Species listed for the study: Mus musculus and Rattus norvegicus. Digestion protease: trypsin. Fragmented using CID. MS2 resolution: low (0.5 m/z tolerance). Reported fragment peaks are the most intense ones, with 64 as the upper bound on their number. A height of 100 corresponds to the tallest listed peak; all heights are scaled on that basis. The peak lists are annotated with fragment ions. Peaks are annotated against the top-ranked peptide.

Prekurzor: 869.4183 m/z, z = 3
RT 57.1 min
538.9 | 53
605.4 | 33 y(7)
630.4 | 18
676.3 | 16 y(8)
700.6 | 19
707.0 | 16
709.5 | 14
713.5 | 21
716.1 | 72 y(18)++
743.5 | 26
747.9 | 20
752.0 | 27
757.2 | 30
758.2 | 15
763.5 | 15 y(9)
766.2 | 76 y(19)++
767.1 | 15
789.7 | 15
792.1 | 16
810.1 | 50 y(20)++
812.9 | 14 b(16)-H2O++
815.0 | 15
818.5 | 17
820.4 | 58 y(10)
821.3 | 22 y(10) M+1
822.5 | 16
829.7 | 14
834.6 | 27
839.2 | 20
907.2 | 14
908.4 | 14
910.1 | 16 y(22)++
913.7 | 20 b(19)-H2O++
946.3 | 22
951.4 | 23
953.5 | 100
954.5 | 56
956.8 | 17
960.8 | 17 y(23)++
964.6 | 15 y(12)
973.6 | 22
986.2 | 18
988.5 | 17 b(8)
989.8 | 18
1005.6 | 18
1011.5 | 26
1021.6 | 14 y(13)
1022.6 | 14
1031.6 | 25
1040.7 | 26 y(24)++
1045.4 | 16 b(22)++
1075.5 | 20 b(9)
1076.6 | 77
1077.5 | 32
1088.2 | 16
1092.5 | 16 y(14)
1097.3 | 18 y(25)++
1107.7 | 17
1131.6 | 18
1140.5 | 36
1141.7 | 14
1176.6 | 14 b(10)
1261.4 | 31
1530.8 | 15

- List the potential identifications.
  SYYLC[Carbamidomethyl]TSLSTPALGAGGSGSASGTVGGK 99%

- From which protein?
  Metal transporter CNNM2 (Cnnm2, Q3TWN3, Mus musculus), residues 188 to 215; it is shared, with other genes numbering 2.